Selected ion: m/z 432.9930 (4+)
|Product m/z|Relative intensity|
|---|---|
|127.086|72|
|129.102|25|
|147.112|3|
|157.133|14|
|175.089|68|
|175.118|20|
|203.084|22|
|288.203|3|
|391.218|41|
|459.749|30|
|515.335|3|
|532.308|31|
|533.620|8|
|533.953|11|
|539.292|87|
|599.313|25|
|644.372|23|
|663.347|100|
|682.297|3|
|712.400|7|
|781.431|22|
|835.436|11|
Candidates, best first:
1. LAREELVHHEQVLR	99%
Bonds covered: 9 of 13 | Species: Pseudomonas putida | Residues whose order the peaks leave open: A2-E5, Q11-V12
Identified fragments:
  539.292 y13^3
  391.218 y6^2
  459.749 y7^2
  599.313 b5
  644.372 y5
  781.431 y6
  175.118 y1
  157.133 a2
  712.400 b6
  288.203 y2
  515.335 y4

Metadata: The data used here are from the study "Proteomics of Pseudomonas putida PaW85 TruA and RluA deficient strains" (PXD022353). The sample analysed here came from Pseudomonas putida KT2440. Sample details: strain: PaW85 (KT2440 isogenic); material: whole cells; genotype: wild type; medium: M9 glucose + casamino acids; time: mid-log phase. Enzyme used for proteolysis: trypsin. The measurements were made on LTQ Orbitrap XL.